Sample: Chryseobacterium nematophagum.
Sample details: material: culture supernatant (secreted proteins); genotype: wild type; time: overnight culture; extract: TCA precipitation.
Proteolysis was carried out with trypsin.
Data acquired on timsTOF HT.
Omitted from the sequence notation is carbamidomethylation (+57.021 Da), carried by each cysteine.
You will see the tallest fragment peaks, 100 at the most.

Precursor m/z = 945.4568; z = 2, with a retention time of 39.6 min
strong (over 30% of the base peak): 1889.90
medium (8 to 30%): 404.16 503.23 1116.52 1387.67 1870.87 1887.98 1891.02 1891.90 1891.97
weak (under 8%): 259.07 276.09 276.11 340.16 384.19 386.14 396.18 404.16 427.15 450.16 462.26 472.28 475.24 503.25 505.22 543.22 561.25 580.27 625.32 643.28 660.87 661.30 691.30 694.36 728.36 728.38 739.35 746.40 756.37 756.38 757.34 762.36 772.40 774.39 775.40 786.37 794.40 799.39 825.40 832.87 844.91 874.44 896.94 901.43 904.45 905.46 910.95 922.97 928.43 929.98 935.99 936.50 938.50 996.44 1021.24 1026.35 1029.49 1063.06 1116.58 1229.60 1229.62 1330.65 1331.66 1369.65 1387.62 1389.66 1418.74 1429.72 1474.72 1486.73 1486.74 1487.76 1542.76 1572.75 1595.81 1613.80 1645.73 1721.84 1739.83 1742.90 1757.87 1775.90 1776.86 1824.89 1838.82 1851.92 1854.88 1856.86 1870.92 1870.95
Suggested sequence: M(ox)QQVGTISQEFYTDVK, probability 0.99
Molecular formula: C82H128N20O29S | Intensity explained: 53% | Bond coverage: 11 of 15 | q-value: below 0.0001 | Species: Chryseobacterium nematophagum
Assignments:
462.26,y4
625.32,y5
772.40,y6
901.43,y7
1029.49,y8
1116.52,y9
1229.60,y10
1330.65,y11
1387.67,y12
1486.74,y13
276.11,b2
404.16,b3
503.23,b4
661.30,b6
774.39,b7
1369.65,y12-H2O
799.39,y14-NH3^2+
259.07,b2-NH3
386.14,b3-H2O
543.22,b5-NH3
643.28,b6-H2O
756.37,b7-H2O
757.34,b7-NH3
475.24,a4
1889.90,parent
1331.66,y11 M+1